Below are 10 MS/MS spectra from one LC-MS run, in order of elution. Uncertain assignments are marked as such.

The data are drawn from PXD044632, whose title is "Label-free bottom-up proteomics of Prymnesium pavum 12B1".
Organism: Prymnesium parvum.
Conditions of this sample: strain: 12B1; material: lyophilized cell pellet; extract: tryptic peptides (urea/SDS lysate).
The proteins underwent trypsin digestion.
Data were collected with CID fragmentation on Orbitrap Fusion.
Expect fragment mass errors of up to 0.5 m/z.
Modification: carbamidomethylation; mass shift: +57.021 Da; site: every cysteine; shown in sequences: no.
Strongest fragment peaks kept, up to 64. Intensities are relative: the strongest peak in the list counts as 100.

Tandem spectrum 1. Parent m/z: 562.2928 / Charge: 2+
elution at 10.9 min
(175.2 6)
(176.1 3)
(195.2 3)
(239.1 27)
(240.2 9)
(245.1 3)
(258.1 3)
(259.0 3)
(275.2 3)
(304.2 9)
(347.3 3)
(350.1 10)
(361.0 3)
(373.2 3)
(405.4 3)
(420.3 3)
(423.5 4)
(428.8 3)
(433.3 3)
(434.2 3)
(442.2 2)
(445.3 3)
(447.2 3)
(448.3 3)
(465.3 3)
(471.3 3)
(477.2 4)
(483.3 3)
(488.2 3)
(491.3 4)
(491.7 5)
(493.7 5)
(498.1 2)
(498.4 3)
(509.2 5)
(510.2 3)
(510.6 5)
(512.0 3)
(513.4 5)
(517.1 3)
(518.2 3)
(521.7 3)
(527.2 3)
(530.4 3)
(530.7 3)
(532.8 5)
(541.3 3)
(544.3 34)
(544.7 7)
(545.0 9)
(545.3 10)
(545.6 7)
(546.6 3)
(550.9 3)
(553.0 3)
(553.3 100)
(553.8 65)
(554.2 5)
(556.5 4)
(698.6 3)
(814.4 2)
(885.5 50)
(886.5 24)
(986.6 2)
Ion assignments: no ion series assigned
Possible identities: not identified

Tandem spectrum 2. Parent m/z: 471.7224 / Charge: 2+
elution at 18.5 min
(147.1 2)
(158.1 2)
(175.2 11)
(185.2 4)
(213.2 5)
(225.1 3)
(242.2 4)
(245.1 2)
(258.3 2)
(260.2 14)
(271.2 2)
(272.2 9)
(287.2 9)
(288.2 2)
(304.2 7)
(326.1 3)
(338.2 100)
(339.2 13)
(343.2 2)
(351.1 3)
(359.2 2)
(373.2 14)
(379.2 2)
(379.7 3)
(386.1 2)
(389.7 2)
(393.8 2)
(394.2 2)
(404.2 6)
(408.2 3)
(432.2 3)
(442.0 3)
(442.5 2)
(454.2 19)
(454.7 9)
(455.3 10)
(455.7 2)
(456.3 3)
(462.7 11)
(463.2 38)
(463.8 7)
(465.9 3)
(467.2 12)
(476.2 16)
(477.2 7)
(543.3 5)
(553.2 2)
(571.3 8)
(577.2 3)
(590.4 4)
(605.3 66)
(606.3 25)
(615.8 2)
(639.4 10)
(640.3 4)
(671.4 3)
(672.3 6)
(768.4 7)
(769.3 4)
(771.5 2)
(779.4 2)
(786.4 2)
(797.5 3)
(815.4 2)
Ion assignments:
338.2,y2
605.3,b5
606.3,b5 isotope
476.2,b4
467.2,y3
175.2,y1
462.7,prec-H2O++
639.4,y5
287.2,b2-NH3
768.4,b6
304.2,b2
477.2,b4 isotope
640.3,y5 isotope
769.3,b6 isotope
343.2,b3-H2O
Possible identities:
- FRGDEYR | long shot

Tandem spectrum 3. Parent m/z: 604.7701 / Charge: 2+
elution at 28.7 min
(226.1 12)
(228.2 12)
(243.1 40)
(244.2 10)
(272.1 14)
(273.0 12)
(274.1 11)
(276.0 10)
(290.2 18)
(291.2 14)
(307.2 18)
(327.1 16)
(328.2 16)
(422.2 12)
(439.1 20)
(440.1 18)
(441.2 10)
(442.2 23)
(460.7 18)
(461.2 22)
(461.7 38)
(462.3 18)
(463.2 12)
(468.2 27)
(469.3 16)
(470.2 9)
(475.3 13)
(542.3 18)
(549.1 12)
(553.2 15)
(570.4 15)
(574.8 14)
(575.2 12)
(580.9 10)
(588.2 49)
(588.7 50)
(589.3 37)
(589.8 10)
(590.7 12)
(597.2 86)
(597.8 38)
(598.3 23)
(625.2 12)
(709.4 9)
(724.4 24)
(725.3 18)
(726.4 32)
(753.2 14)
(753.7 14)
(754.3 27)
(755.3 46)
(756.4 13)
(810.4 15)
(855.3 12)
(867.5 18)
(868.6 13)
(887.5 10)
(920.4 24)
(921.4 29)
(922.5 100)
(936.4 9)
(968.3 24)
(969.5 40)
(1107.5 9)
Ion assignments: no ion series assigned
Possible identities: no peptide assigned

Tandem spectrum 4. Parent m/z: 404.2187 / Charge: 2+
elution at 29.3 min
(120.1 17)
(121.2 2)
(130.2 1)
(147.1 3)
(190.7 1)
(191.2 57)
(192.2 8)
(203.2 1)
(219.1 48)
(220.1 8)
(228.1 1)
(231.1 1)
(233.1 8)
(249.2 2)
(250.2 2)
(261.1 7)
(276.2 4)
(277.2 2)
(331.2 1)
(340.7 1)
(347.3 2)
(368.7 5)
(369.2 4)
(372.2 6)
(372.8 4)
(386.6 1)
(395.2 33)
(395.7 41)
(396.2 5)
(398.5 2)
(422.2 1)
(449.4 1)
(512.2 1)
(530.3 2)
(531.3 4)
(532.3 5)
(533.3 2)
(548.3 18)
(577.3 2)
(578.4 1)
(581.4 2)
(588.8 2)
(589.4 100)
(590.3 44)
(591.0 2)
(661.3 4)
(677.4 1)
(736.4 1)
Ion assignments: no ion series assigned
Possible identities: not identified

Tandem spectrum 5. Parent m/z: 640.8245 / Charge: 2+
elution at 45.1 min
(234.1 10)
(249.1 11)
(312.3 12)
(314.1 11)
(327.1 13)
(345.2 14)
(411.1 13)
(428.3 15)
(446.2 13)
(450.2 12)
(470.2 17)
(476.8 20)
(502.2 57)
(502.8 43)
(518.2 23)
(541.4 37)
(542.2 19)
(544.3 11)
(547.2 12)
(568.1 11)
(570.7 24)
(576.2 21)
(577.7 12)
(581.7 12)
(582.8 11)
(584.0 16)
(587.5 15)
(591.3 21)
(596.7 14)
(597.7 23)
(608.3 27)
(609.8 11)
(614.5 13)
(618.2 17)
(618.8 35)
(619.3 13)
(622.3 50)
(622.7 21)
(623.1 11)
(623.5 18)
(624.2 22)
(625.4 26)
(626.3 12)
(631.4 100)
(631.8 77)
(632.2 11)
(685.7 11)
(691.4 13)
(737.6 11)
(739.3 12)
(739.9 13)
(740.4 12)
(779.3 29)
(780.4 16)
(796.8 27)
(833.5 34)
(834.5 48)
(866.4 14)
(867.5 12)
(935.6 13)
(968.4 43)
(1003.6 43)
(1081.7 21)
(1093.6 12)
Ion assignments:
631.8,prec-H2O++
834.5,b9
476.8,y10++
428.3,b5
614.5,b7-H2O
935.6,b10
Possible identities:
- SAAVVGM[Oxidation]TTTGAAK | long shot

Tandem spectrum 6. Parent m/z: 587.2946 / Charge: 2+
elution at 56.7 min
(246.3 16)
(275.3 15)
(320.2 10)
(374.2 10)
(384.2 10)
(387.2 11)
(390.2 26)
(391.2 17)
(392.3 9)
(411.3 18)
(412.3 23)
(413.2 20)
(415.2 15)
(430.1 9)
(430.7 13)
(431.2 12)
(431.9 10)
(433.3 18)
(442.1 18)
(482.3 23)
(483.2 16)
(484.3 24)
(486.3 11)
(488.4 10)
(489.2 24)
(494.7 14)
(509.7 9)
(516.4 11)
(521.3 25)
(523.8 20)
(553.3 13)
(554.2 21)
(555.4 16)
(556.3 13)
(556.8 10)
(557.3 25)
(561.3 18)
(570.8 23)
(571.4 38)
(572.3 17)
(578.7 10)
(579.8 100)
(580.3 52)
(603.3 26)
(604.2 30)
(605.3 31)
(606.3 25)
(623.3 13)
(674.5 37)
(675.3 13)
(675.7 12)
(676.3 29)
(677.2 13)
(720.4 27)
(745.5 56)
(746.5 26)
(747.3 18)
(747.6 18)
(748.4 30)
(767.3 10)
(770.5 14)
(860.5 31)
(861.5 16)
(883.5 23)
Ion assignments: no ion series assigned
Possible identities: unidentified

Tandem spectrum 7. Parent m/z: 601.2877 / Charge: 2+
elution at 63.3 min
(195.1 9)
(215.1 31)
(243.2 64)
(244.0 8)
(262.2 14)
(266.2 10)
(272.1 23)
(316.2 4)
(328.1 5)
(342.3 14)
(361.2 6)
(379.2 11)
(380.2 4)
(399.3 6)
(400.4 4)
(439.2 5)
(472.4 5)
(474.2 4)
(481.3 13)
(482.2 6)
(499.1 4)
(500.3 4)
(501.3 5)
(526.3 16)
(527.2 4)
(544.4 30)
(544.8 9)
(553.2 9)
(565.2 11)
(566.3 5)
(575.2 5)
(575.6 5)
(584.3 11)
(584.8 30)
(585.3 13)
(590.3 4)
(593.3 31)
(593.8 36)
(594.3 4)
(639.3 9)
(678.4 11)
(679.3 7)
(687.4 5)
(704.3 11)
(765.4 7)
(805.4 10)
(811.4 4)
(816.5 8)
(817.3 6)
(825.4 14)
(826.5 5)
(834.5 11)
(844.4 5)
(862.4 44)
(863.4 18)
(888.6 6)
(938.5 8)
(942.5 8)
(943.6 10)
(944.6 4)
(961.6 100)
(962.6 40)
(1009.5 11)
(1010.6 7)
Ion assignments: no ion series assigned
Possible identities: unassigned

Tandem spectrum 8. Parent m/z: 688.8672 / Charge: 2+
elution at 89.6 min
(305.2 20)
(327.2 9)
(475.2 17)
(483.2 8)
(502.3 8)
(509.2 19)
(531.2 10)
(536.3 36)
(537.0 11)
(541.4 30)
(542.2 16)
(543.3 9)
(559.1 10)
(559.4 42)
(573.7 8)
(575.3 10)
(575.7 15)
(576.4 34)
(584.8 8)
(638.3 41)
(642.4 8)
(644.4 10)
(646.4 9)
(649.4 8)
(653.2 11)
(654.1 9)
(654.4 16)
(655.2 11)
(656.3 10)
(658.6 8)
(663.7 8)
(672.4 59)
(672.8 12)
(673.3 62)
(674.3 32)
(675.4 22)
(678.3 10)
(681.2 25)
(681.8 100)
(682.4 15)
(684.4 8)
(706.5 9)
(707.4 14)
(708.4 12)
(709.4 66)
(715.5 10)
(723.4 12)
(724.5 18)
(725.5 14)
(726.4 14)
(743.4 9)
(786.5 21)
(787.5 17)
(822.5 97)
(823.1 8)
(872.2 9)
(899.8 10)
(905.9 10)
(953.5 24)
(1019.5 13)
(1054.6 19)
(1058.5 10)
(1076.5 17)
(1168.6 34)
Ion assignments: no ion series assigned
Possible identities: unidentified

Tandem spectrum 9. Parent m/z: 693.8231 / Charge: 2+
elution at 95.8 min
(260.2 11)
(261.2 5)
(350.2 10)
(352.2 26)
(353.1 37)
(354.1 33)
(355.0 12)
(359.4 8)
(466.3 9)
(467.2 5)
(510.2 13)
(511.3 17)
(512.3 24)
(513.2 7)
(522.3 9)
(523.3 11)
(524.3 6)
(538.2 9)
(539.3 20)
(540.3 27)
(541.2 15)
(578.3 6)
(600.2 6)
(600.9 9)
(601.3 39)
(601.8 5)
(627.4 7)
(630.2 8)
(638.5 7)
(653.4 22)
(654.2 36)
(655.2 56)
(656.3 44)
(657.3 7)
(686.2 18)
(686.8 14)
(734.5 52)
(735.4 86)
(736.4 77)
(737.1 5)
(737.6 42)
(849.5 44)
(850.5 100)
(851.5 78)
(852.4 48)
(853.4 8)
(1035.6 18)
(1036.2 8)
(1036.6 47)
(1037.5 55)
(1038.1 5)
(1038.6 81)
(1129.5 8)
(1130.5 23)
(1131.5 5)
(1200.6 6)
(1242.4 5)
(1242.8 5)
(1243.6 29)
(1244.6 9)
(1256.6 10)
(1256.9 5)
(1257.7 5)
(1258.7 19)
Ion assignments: no ion series assigned
Possible identities: no reliable match

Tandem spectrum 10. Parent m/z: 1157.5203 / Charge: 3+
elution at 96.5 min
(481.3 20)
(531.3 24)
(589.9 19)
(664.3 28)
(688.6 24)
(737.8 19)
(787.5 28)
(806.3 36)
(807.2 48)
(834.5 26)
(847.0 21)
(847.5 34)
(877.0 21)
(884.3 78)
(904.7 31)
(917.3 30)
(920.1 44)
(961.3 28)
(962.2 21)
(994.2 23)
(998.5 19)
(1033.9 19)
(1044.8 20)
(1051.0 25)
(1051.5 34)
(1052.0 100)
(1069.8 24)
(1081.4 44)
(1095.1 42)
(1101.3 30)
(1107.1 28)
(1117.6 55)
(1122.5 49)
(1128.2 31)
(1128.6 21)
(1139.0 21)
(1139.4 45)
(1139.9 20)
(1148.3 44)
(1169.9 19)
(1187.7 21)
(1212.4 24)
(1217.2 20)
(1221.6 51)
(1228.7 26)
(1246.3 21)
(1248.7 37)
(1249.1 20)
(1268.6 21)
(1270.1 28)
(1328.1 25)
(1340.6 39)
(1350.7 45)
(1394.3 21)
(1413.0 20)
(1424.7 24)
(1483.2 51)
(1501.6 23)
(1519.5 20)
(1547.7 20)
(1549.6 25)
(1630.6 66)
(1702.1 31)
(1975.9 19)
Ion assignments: no ion series assigned
Possible identities: unassigned